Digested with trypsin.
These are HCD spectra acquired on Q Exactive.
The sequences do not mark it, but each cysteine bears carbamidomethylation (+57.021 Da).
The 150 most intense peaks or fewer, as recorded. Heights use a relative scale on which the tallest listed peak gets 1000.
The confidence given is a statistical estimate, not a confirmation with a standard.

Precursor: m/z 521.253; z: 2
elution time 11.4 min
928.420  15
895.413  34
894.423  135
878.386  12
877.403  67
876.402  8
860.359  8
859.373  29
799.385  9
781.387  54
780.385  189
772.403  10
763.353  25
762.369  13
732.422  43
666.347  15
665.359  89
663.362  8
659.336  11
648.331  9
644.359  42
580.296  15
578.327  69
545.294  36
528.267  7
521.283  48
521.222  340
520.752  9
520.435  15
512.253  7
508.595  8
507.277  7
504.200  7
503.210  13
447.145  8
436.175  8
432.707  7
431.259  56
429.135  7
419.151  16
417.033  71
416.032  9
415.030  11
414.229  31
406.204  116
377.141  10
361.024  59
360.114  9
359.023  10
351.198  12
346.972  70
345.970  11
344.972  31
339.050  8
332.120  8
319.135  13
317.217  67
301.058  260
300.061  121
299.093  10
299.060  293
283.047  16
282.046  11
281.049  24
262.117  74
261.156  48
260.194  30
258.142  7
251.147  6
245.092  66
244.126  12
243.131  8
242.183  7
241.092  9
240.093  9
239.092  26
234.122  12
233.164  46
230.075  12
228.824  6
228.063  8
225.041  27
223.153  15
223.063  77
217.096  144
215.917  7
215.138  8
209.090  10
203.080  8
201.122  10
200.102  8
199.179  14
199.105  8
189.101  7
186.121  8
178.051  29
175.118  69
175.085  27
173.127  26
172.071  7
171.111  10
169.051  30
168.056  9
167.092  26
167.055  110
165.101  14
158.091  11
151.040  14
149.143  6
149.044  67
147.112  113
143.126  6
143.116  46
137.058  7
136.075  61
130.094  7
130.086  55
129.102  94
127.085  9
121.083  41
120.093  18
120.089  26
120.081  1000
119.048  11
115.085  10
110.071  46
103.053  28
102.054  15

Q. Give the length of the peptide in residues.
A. 9 residues.

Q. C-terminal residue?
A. Lysine, written K.

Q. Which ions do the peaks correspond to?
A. 120.081 F immonium; 121.083 F immonium 13C; 129.102 y1-H2O; 130.086 y1-NH3; 143.116 int GL-CO; 147.112 y1; 171.111 int GL; 172.071 int NG; 230.075 int ND; 234.122 a2; 245.092 b2-NH3; 260.194 y2; 262.117 b2; 317.217 y3; 360.114 b3-NH3; 377.141 b3; 414.229 y4-NH3; 431.259 y4; 447.145 b4-NH3; 578.327 y5; 648.331 y6-NH3; 665.359 y6; 762.369 y7-H2O; 763.353 y7-NH3; 780.385 y7; 781.387 y7 13C; 877.403 y8-NH3; 894.423 y8

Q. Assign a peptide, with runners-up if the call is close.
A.
- FNDSFNGLK	0.99

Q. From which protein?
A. Actin-binding protein F (abpF, Q54ET6, Dictyostelium discoideum), residues 364 to 372.

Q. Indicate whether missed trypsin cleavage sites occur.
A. Zero missed sites.